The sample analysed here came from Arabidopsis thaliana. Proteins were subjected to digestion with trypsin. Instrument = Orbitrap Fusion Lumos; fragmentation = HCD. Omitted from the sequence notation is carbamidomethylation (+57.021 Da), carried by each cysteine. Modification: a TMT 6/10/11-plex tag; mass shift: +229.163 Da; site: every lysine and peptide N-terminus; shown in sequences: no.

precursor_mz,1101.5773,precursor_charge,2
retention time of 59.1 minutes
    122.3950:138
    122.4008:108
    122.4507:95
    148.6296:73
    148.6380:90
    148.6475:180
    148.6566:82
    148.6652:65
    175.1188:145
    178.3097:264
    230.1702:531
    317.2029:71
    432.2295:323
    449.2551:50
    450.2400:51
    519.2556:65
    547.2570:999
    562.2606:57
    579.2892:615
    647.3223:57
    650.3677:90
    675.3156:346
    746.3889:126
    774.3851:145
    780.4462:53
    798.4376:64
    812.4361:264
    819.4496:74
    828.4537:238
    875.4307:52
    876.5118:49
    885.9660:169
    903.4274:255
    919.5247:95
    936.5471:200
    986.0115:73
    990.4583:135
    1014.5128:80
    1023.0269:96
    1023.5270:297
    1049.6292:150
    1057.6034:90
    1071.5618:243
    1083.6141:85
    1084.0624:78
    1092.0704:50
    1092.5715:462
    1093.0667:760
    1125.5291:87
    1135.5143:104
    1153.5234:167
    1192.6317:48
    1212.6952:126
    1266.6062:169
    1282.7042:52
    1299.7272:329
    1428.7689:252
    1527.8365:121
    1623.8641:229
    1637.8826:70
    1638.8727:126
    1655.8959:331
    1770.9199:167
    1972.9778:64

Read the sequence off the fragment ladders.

The precursor at m/z 1101.5773 with charge 2+ has a neutral mass of 2201.140 Da.

Take water plus a proton (19.018) as the start and read the y series from the C-terminus:
y1 175.1188: +156.1010 = R
y(n) 579.2892: +404.1704 = a stretch that the mass alone does not identify
y(n) 936.5471: +357.2579 = K(+229.16)
y(n) 1049.6292: +113.0821 = L/I
y(n) 1212.6952: +163.0660 = Y
y(n) 1299.7272: +87.0320 = S
y(n) 1428.7689: +129.0417 = E
y(n) 1527.8365: +99.0676 = V
y(n) 1655.8959: +128.0594 = Q
y(n) 1770.9199: +115.0240 = D
Last y ion to MH+: 431.23 = a gap that fits A + M, or D + S, after taking off the terminal +229.16 (order open)

The b series is read from the N-terminus and starts from a proton (1.007):
b1 317.2029: +316.1956 = S with the terminal +229.16
b2 432.2295: +115.0266 = D
b3 547.2570: +115.0275 = D
b4 675.3156: +128.0586 = Q
b5 774.3851: +99.0695 = V
b6 903.4274: +129.0423 = E
b7 990.4583: +87.0309 = S
b8 1153.5234: +163.0651 = Y
b9 1266.6062: +113.0828 = L/I
b10 1623.8641: +357.2579 = K(+229.16)

The steps fix SDDQVESYLK[404.1704]R, where a mass stands for residues that they leave open. L is written for L/I.

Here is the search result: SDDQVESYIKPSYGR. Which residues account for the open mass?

PSYG weighs 404.170, for the gap of 404.1704.
Total: 2201.137 Da calculated, 2201.140 Da from the precursor.

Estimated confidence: 0.99
Labelled peaks: 175.1188 = y1, 230.1702 = intact tag, 317.2029 = b1, 432.2295 = b2, 547.2570 = b3, 562.2606 = y5-NH3, 579.2892 = y5, 647.3223 = a4, 650.3677 = y9++, 675.3156 = b4, 746.3889 = a5, 774.3851 = b5, 812.4361 = b10++, 819.4496 = y12-H2O++, 828.4537 = y12++, 875.4307 = a6, 885.9660 = y13++, 903.4274 = b6, 919.5247 = y6-NH3, 936.5471 = y6, 986.0115 = b13++, 990.4583 = b7, 1014.5128 = b14++, 1049.6292 = y7, 1092.5715 = p-H2O++, 1093.0667 = p-NH3++, 1125.5291 = a8, 1135.5143 = b8-H2O, 1153.5234 = b8, 1212.6952 = y8, 1266.6062 = b9, 1282.7042 = y9-NH3, 1299.7272 = y9, 1428.7689 = y10, 1527.8365 = y11, 1623.8641 = b10, 1637.8826 = y12-H2O, 1638.8727 = y12-NH3, 1655.8959 = y12, 1770.9199 = y13